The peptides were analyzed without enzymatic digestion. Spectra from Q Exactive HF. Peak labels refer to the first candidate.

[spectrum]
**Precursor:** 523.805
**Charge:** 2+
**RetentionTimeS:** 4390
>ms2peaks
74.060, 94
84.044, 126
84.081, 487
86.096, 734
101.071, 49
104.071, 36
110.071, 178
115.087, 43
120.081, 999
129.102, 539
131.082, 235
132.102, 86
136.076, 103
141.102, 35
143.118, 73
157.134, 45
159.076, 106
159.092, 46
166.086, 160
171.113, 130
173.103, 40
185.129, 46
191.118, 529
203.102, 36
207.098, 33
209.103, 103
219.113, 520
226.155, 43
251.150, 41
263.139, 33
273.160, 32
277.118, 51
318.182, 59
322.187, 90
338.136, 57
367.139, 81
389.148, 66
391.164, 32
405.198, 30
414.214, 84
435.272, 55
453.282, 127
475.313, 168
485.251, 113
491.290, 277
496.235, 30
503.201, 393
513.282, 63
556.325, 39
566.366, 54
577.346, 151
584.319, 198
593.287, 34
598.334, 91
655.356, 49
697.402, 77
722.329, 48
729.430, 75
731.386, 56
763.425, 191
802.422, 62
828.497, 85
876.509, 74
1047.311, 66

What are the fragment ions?
immonium L/I = 86.10, immonium H = 110.07, immonium F = 120.08, y1 = 132.10, immonium Y = 136.08, AV-CO internal = 143.12, AL-CO internal = 157.13, AV internal = 171.11, AL internal = 185.13, a2 = 191.12, HA internal = 209.10, b2 = 219.11, IH internal = 251.15, VY internal = 263.14, b3 = 318.18, IHA internal = 322.19, YIH internal = 414.21, y4-H2O = 435.27, y4 = 453.28, YIHA internal = 485.25, VYIH internal = 513.28, y5 = 566.37, y6 = 729.43, b6 = 731.39, b7 = 802.42, y7 = 828.50

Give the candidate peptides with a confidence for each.
FAVYIHALL
Probability correct: 0.99

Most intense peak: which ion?
The annotation at m/z 120.081 is immonium F, which stands for the immonium ion of phenylalanine.

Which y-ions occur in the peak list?
y1, y4, y5, y6 and y7.